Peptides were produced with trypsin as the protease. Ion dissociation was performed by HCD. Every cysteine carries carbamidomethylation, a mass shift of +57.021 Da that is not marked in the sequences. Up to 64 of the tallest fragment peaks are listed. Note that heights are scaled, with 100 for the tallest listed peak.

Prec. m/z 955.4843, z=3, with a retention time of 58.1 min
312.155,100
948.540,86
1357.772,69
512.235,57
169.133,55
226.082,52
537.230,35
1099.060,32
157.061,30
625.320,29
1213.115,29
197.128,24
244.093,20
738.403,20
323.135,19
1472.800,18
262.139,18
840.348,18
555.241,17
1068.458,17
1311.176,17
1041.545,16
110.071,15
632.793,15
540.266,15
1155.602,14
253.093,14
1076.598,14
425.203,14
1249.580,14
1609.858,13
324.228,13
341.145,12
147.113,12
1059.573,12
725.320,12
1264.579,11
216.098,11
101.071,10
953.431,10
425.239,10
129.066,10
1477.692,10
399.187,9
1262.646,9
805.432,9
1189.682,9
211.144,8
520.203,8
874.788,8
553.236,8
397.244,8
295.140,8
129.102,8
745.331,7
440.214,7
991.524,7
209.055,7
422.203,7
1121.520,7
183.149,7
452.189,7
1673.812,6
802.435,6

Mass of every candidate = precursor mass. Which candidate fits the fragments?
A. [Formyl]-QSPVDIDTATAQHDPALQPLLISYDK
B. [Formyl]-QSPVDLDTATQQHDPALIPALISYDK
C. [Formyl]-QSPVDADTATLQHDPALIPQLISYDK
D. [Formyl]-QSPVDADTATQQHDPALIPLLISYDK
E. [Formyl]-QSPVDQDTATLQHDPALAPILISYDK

A, sequence [Formyl]-QSPVDIDTATAQHDPALQPLLISYDK.

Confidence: 85%
Explained peaks: internal PVD = 312.155 | y8 = 948.540 | y12 = 1357.772 | y4 = 512.235 | internal PV-CO = 169.133 | b2-H2O = 226.082 | b5-H2O = 537.230 | y20++ = 1099.060 | b1 = 157.061 | y5 = 625.320 | y22++ = 1213.115 | internal PV = 197.128 | b2 = 244.093 | y6 = 738.403 | b3-H2O = 323.135 | y13 = 1472.800 | y2 = 262.139 | b5 = 555.241 | y24++ = 1311.176 | y19++ = 1041.545 | Imm-H = 110.071 | internal PVDID = 540.266 | y21++ = 1155.602 | internal HD = 253.093 | y9 = 1076.598 | y3 = 425.203 | y14 = 1609.858 | internal PLL = 324.228 | b3 = 341.145 | y1 = 147.113 | y9-NH3 = 1059.573 | a2 = 216.098 | Imm-Q = 101.071 | internal PVDI = 425.239 | a1 = 129.066 | internal SPVD = 399.187 | y23++ = 1262.646 | y14++ = 805.432 | y10 = 1189.682 | internal PL = 211.144 | y1-H2O = 129.102 | b14-H2O++ = 745.331 | b4 = 440.214 | b4-H2O = 422.203 | internal PL-CO = 183.149 | internal AQHD = 452.189